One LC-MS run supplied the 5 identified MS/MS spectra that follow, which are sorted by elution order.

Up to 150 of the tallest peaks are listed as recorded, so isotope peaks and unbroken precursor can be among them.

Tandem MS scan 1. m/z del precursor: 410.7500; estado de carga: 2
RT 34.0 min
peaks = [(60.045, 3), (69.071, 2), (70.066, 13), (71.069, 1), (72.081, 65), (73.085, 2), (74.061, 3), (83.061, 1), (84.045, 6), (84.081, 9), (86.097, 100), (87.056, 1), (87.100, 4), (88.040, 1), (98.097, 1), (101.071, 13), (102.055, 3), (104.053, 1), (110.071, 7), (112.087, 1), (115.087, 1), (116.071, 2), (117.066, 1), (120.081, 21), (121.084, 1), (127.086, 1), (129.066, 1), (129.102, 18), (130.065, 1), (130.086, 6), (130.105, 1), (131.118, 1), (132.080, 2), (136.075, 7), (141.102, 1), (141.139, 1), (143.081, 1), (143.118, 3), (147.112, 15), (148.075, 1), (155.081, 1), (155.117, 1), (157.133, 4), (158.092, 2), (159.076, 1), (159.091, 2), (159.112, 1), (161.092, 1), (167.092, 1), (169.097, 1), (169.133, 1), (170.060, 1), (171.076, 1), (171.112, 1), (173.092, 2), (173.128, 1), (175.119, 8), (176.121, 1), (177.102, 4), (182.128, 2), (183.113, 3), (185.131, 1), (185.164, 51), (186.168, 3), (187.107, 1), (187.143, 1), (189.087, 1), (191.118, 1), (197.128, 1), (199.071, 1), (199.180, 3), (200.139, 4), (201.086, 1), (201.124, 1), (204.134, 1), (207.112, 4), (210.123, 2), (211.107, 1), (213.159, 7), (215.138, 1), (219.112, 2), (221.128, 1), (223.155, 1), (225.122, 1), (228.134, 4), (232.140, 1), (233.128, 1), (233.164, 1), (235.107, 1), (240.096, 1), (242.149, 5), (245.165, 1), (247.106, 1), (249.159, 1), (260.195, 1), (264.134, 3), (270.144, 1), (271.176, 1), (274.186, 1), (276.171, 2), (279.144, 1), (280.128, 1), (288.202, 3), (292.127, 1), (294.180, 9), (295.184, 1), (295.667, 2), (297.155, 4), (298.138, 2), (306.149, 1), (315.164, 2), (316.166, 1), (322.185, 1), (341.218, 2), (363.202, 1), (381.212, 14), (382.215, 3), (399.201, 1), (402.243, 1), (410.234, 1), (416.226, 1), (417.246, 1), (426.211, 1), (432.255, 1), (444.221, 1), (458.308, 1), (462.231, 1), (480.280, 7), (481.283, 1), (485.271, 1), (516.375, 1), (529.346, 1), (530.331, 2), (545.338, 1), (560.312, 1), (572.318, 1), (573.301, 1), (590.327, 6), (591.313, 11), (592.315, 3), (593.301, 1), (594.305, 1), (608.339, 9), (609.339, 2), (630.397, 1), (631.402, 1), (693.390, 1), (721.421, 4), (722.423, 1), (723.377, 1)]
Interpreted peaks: 147.112 is y1 +K | 294.180 is y2 +F | 381.212 is y3 +S | 480.280 is y4 +V | 608.339 is y5 +Q | 721.421 is y6 +I | 213.159 is b2 +VI | 341.218 is b3 +Q | 129.102 is y1-H2O | 130.086 is y1-NH3 | 276.171 is y2-H2O | 363.202 is y3-H2O | 590.327 is y5-H2O | 591.313 is y5-NH3 | 295.667 is y5-H2O++ | 185.164 is a2 | 159.112 is int. VS-CO | 169.097 is int. VS-H2O | 187.107 is int. VS | 200.139 is int. QV-CO | 207.112 is int. SF-CO | 228.134 is int. QV | 235.107 is int. SF | 242.149 is int. IQ | 297.155 is int. QVS-H2O | 315.164 is int. QVS | 462.231 is int. QVSF | 60.045 is immonium S | 72.081 is immonium V | 84.045 is immonium Q-NH3 | 84.081 is immonium K-NH3 | 86.097 is immonium L/I | 101.071 is immonium Q | 120.081 is immonium F | 73.085 is immonium V iso1 | 87.100 is immonium L/I iso1 | 121.084 is immonium F iso1 | 130.105 is y1-H2O iso1 | 186.168 is a2 iso1 | 295.184 is y2 iso1 | 316.166 is int. QVS iso1 | 382.215 is y3 iso1 | 481.283 is y4 iso1 | 592.315 is y5-NH3 iso1 | 609.339 is y5 iso1 | 722.423 is y6 iso1
Peptide candidates:
1. VIQVSFK | almost certain, 98%
Mods: none; Intensity explained: 74%; Protein's organism: Phaeodactylum tricornutum

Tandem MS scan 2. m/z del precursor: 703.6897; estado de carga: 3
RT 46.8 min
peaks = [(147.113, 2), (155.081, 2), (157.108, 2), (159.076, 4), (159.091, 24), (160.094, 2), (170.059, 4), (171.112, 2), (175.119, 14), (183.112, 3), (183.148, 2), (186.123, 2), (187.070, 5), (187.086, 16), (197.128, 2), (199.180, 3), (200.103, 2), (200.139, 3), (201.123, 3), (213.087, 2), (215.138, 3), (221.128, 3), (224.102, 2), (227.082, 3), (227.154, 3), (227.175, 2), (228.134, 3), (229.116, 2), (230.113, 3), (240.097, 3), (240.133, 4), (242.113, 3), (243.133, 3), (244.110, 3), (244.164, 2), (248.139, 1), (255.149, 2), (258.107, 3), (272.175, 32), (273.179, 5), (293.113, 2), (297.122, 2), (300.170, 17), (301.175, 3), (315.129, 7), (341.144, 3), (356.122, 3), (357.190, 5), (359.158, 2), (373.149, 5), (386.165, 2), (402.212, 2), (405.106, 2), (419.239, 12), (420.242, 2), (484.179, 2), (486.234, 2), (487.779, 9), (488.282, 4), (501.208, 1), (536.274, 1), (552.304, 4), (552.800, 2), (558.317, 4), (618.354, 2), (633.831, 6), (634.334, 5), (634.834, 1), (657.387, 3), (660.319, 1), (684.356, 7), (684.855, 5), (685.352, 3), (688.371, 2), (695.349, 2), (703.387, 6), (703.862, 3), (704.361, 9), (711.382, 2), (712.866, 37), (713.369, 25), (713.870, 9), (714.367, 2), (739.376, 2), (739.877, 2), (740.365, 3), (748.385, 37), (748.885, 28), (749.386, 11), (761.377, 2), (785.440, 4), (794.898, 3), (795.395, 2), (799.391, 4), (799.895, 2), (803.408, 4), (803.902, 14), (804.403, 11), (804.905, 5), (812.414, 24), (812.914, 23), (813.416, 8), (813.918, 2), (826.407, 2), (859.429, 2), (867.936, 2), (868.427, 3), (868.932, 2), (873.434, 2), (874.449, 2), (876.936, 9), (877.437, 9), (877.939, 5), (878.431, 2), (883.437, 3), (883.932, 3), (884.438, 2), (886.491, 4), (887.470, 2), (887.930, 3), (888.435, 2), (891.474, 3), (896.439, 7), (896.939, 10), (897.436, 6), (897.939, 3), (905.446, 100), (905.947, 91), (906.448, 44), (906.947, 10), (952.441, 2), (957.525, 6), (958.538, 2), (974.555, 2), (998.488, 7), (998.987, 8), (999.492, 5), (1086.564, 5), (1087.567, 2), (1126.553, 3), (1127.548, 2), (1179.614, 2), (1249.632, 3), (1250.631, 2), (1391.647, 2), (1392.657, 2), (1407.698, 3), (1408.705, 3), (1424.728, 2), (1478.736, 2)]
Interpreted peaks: 175.119 is y1 +R | 419.239 is y3 +PF | 974.555 is y8 | 487.779 is y8++ | 552.304 is y9++ +E | 633.831 is y10++ +Y | 684.356 is y11++ +T | 1424.728 is y12 +G | 712.866 is y12++ | 748.385 is y13++ +A | 812.414 is y14++ +Q | 876.936 is y15++ +E | 905.446 is y16++ +G | 998.488 is y17++ +W | 300.170 is b2 +LW | 357.190 is b3 +G | 486.234 is b4 +E | 157.108 is y1-H2O | 402.212 is y3-NH3 | 558.317 is y4-NH3 | 657.387 is y5-NH3 | 785.440 is y6-NH3 | 886.491 is y7-NH3 | 957.525 is y8-NH3 | 1086.564 is y9-NH3 | 1249.632 is y10-NH3 | 1407.698 is y12-NH3 | 1478.736 is y13-NH3 | 739.376 is y13-H2O++ | 739.877 is y13-NH3++ | 803.408 is y14-H2O++ | 803.902 is y14-NH3++ | 867.936 is y15-H2O++ | 868.427 is y15-NH3++ | 896.439 is y16-H2O++ | 896.939 is y16-NH3++ | 272.175 is a2 | 159.076 is int. GT | 187.070 is int. GE | 200.103 is int. QA | 200.139 is int. QV-CO | 228.134 is int. QV | 230.113 is int. TQ | 240.097 is int. EQ-H2O | 258.107 is int. EQ | 293.113 is int. YE | 297.122 is int. GEQ-H2O | 315.129 is int. GEQ | 373.149 is int. WGE | 386.165 is int. GEQA | 501.208 is int. WGEQ | 159.091 is immonium W | 160.094 is immonium W iso1 | 273.179 is a2 iso1 | 301.175 is b2 iso1 | 420.242 is y3 iso1 | 488.282 is y8++ iso1 | 634.334 is y10++ iso1 | 634.834 is y10++ iso2 | 684.855 is y11++ iso1 | 685.352 is y11++ iso2 | 713.369 is y12++ iso1 | 713.870 is y12++ iso2 | 714.367 is y12++ iso3 | 748.885 is y13++ iso1 | 749.386 is y13++ iso2 | 804.403 is y14-NH3++ iso1 | 804.905 is y14-NH3++ iso2 | 812.914 is y14++ iso1 | 813.416 is y14++ iso2 | 813.918 is y14++ iso3 | 868.932 is y15-NH3++ iso1 | 877.437 is y15++ iso1 | 877.939 is y15++ iso2 | 897.436 is y16-NH3++ iso1 | 897.939 is y16-NH3++ iso2 | 905.947 is y16++ iso1 | 906.448 is y16++ iso2 | 906.947 is y16++ iso3 | 998.987 is y17++ iso1 | 999.492 is y17++ iso2 | 1087.567 is y9-NH3 iso1 | 1250.631 is y10-NH3 iso1 | 1408.705 is y12-NH3 iso1
Peptide candidates:
1. LWGEQAGTYEATQVRPFR | almost certain, 99%
Mods: none; Intensity explained: 82%; Protein's organism: Phaeodactylum tricornutum

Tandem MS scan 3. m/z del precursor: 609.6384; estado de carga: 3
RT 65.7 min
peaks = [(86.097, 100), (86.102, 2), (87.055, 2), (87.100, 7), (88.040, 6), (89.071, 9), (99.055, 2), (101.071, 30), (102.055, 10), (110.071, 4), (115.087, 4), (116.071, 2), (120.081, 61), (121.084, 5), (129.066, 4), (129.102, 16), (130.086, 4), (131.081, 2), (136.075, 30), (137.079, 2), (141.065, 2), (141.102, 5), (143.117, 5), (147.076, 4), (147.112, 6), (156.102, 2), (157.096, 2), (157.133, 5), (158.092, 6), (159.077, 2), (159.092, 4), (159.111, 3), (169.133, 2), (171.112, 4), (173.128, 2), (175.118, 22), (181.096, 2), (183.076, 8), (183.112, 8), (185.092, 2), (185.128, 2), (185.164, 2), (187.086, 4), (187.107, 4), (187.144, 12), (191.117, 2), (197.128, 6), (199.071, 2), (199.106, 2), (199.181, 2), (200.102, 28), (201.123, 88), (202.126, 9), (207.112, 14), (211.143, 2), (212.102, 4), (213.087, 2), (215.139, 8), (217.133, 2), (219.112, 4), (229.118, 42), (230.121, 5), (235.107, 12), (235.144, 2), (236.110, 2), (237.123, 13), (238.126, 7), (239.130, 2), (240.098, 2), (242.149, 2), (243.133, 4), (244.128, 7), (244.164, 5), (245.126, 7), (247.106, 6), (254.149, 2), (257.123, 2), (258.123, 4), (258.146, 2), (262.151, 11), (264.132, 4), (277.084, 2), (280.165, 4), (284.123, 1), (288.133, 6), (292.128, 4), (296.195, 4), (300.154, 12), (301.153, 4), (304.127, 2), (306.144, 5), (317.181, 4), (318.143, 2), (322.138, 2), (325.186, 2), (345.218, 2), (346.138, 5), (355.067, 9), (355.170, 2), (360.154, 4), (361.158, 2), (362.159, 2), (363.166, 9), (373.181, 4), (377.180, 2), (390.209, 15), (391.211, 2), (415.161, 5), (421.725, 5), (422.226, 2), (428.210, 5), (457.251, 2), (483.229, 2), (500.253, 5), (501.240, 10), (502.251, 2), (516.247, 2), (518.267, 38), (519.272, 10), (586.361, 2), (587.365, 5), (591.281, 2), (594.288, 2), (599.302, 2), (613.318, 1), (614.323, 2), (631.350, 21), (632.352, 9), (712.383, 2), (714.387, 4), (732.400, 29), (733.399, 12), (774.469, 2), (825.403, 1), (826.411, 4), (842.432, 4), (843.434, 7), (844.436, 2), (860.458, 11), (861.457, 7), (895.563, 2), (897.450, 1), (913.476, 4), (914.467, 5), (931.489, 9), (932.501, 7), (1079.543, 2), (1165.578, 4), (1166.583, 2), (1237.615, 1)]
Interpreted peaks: 175.118 is y1 +R | 262.151 is y2 +S | 390.209 is y3 +Q | 518.267 is y4 +Q | 631.350 is y5 +L | 732.400 is y6 +T | 860.458 is y7 +Q | 931.489 is y8 +A | 229.118 is b2 +DL | 300.154 is b3 +A | 428.210 is b4 +Q | 591.281 is b5 +Y | 158.092 is y1-NH3 | 245.126 is y2-NH3 | 373.181 is y3-NH3 | 500.253 is y4-H2O | 501.240 is y4-NH3 | 614.323 is y5-NH3 | 714.387 is y6-H2O | 843.434 is y7-NH3 | 421.725 is y7-H2O++ | 913.476 is y8-H2O | 914.467 is y8-NH3 | 457.251 is y8-H2O++ | 88.040 is a1 | 201.123 is a2 | 131.081 is int. AS-CO | 141.065 is int. AS-H2O | 157.133 is int. LA-CO | 159.077 is int. AS | 185.128 is int. LA | 187.144 is int. TL-CO | 191.117 is int. FA-CO | 197.128 is int. TL-H2O | 200.102 is int. AQ | 207.112 is int. YA-CO | 215.139 is int. TL | 219.112 is int. FA | 235.107 is int. YA | 242.149 is int. LQ | 257.123 is int. QQ | 264.132 is int. QY-CO | 288.133 is int. ASF-H2O | 292.128 is int. QY | 304.127 is int. YAS-H2O | 306.144 is int. ASF | 322.138 is int. YAS | 363.166 is int. AQY | 377.180 is int. ASFA | 86.097 is immonium L/I | 101.071 is immonium Q | 120.081 is immonium F | 136.075 is immonium Y | 87.100 is immonium L/I iso1 | 121.084 is immonium F iso1 | 137.079 is immonium Y iso1 | 202.126 is a2 iso1 | 230.121 is b2 iso1 | 236.110 is int. YA iso1 | 391.211 is y3 iso1 | 422.226 is y7-H2O++ iso1 | 519.272 is y4 iso1 | 632.352 is y5 iso1 | 733.399 is y6 iso1 | 844.436 is y7-NH3 iso1 | 861.457 is y7 iso1 | 932.501 is y8 iso1
Peptide candidates:
1. DLAQYASFAQTLQQSR | almost certain, 99%
Mods: none; Intensity explained: 73%; Protein's organism: Phaeodactylum tricornutum

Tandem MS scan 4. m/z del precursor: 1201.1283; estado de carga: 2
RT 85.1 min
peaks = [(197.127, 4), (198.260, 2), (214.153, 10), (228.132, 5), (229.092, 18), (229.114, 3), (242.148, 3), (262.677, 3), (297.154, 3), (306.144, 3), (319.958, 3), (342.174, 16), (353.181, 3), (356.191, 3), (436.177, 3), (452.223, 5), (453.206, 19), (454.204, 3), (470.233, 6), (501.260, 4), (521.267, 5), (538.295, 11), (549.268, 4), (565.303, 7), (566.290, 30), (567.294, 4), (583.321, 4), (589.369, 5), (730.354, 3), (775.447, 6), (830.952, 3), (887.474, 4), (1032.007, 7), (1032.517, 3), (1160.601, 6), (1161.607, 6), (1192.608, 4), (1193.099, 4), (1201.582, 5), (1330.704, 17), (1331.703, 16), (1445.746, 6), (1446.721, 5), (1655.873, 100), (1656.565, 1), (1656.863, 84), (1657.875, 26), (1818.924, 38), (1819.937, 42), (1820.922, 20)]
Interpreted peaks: 589.369 is y5 | 775.447 is y6 +W | 1160.601 is y9 +QQE | 1330.704 is y11 +AV | 1445.746 is y12 +D | 1655.873 is y14 +PI | 1818.924 is y15 +Y | 242.148 is b2 +QI | 356.191 is b3 +N | 470.233 is b4 +N | 583.321 is b5 +I | 887.474 is y7-NH3 | 452.223 is b4-H2O | 453.206 is b4-NH3 | 565.303 is b5-H2O | 566.290 is b5-NH3 | 214.153 is a2 | 1192.608 is precursor-NH3++ | 228.132 is int. IN | 229.092 is int. NN | 342.174 is int. INN | 567.294 is b5-NH3 iso1 | 1161.607 is y9 iso1 | 1331.703 is y11 iso1 | 1656.863 is y14 iso1 | 1657.875 is y14 iso2 | 1819.937 is y15 iso1
Peptide candidates:
1. QINNIYPIDAVQQEWSLLTR | almost certain, 99%
Mods: none; Intensity explained: 82%; Protein's organism: Phaeodactylum tricornutum

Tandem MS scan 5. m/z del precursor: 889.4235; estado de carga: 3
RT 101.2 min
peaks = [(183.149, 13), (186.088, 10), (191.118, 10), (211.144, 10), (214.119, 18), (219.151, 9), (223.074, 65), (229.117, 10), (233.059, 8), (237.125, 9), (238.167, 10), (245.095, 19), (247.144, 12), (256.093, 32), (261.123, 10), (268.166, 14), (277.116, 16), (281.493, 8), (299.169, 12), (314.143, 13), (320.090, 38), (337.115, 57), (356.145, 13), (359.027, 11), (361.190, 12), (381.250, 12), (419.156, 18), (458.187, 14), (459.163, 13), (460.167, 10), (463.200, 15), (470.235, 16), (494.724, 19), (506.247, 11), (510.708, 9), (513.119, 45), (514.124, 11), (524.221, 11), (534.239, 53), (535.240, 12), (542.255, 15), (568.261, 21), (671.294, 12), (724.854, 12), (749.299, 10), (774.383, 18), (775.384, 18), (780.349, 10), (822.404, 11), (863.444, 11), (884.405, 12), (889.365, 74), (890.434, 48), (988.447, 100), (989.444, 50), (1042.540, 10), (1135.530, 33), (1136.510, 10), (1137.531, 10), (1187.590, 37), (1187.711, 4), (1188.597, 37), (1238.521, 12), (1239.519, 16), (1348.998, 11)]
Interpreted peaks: 223.074 is y2 +GM[Oxidation] | 337.115 is y3 +N | 245.095 is b2 +M[Oxidation]P | 463.200 is b4 +AF | 534.239 is b5 +A | 988.447 is b9 | 1135.530 is b10 +F | 320.090 is y3-NH3 | 419.156 is y4-NH3 | 470.235 is b5-CH4SO | 299.169 is int. NAI | 314.143 is int. QNA | 356.145 is int. PEE | 458.187 is int. NVED | 535.240 is b5 iso1 | 989.444 is b9 iso1
Peptide candidates:
1. M[Oxidation]PAFAPEEVFVNVEDIQNAIVNGM[Oxidation] | highly likely, 90%
Mods: oxidation on M1 and oxidation on M24; Intensity explained: 40%; Protein's organism: Phaeodactylum tricornutum

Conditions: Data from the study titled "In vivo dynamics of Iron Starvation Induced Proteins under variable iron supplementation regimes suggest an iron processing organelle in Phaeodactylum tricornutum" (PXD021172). Material from Phaeodactylum tricornutum was analysed. Sample conditions: material: cells. Protein cleavage by trypsin. Which instrument? Q Exactive Plus.